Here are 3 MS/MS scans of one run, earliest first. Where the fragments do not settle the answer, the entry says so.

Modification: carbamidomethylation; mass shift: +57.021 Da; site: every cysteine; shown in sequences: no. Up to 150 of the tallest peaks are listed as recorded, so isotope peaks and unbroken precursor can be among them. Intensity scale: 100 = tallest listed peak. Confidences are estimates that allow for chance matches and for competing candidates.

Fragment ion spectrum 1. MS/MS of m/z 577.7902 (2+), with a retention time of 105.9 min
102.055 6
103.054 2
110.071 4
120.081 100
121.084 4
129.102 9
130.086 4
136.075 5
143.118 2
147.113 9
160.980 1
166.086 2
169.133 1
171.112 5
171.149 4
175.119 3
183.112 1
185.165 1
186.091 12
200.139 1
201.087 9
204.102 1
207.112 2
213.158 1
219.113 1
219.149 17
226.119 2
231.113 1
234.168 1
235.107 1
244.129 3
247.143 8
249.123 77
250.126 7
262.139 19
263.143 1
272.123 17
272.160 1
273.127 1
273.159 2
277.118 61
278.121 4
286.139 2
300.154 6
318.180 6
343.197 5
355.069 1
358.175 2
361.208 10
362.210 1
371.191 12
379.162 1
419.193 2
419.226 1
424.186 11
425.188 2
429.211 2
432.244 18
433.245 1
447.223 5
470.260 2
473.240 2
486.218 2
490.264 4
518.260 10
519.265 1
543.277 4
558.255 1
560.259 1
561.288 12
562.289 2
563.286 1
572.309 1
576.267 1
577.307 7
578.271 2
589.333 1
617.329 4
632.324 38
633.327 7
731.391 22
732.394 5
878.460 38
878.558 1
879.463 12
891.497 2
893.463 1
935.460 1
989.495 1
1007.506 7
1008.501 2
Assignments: no assignments
Peptide: unidentified

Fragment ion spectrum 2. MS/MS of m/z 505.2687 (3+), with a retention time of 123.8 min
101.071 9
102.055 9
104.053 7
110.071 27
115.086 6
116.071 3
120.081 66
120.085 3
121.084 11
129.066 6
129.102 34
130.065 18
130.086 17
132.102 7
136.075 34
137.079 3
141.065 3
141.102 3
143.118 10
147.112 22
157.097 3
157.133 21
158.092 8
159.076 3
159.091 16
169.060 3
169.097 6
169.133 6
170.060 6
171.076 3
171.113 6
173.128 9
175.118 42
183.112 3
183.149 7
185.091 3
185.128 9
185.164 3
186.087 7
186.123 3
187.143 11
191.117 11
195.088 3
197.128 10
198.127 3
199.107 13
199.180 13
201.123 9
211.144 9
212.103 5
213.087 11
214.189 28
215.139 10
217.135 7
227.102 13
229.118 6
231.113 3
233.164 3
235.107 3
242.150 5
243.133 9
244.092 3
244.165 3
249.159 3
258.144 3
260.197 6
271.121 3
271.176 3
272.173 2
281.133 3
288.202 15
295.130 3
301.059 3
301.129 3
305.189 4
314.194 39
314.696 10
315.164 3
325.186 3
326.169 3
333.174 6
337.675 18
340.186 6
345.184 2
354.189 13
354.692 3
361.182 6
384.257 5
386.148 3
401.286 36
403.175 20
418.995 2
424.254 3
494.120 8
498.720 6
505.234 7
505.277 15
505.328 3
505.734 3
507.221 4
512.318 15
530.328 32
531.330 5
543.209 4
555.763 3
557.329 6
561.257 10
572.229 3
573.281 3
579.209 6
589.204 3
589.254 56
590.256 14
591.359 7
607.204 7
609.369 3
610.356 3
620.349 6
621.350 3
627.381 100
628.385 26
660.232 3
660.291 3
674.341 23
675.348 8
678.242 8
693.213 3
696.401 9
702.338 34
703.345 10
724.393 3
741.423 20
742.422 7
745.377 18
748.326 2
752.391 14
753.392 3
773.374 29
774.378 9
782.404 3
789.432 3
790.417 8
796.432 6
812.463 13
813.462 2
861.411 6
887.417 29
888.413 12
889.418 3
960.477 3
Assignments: no assignments
Peptide: none found

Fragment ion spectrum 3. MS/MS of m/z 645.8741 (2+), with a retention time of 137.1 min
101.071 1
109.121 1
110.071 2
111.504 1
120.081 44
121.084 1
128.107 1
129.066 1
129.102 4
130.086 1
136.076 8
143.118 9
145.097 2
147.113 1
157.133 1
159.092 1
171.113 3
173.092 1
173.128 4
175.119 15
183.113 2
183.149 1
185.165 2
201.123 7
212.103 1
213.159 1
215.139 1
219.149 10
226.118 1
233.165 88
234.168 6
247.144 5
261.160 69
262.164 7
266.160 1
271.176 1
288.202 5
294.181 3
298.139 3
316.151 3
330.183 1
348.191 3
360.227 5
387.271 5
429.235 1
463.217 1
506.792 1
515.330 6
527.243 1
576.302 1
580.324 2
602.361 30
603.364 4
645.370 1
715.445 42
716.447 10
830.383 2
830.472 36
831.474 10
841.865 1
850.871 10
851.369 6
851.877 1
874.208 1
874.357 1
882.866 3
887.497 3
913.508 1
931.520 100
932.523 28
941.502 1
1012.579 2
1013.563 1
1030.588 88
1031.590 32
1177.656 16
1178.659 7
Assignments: no assignments
Peptide: not identified

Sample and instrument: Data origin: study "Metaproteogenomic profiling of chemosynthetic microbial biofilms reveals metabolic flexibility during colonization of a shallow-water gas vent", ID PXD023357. Sample conditions: organism: microbial mat metagenome (Epsilon- and Gammaproteobacteria); material: filamentous microbial biofilm; setting: shallow-water marine gas vent, about 3 m depth; extract: total protein, Laemmli buffer and urea, in-gel trypsin digest; method: label-free nanoLC-MS/MS, C18, Q Exactive HF, data-dependent acquisition. Digestion enzyme: trypsin.